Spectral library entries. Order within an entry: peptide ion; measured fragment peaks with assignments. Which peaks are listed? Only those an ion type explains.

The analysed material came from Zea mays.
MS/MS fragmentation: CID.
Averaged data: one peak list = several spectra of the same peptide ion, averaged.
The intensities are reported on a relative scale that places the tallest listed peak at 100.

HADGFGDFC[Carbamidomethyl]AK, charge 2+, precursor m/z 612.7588
378.174 23 y3
525.242 50 y4
603.742 30 precursor-H2O++
697.289 46 y6
700.261 80 b7
844.364 20 y7
847.327 61 b8
901.380 59 y8
1007.361 25 b9
1016.404 100 y9
1087.437 71 y10
P(correct): 0.99